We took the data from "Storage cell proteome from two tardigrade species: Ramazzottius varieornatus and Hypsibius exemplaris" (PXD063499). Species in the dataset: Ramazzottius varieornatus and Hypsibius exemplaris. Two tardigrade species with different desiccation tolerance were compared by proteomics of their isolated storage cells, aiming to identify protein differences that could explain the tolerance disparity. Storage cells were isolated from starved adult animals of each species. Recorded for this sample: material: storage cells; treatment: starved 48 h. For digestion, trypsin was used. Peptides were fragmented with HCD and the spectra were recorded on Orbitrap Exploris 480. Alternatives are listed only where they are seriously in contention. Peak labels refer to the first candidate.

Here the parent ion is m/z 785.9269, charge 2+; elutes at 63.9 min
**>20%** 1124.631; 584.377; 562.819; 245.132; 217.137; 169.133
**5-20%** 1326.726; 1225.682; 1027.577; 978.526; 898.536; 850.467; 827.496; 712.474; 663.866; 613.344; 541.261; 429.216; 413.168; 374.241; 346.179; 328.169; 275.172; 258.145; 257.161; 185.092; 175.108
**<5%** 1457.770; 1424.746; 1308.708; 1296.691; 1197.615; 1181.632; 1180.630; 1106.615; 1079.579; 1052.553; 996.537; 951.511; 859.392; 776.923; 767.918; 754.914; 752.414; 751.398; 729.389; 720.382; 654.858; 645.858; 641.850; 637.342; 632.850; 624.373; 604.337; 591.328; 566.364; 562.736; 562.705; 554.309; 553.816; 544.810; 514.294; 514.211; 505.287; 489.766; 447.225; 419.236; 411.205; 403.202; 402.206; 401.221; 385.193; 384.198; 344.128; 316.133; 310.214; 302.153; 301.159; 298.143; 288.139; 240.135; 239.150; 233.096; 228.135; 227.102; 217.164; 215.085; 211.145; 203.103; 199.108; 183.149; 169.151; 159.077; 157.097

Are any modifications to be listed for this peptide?
Nope.

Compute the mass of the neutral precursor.
Taking the proton mass 1.00728 off the m/z and then multiplying by 2 gives 1569.839 Da.

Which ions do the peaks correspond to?
275.172	y2
374.241	y3
584.377	y5
712.474	y6
827.496	y7
898.536	y8
1027.577	y9
514.294	y9++
1124.631	y10
562.819	y10++
1225.682	y11
613.344	y11++
1326.726	y12
663.866	y12++
1457.770	y13
729.389	y13++
245.132	b2
346.179	b3
447.225	b4
859.392	b8
1197.615	b11
1296.691	b12
1424.746	b13
257.161	y2-H2O
258.145	y2-NH3
505.287	y9-H2O++
1106.615	y10-H2O
553.816	y10-H2O++
554.309	y10-NH3++
604.337	y11-H2O++
1308.708	y12-H2O
654.858	y12-H2O++
720.382	y13-H2O++
328.169	b3-H2O
429.216	b4-H2O
217.137	a2
419.236	a4
776.923	parent-H2O++
175.108	int TT-CO
183.149	int PI-CO
185.092	int TT-H2O
199.108	int TP
203.103	int TT
211.145	int PI
215.085	int MT-H2O
227.102	int PE
228.135	int VQ
233.096	int MT
298.143	int PEA
310.214	int PIV
413.168	int PEAD
541.261	int PEADK

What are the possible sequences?
LMTTPEADKPIVQK, 0.99

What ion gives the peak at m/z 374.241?
m/z 374.241, ion y3, the last 3 residues (VQK), charge 1+.

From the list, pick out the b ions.
b2, b3, b4, b8, b11, b12 and b13.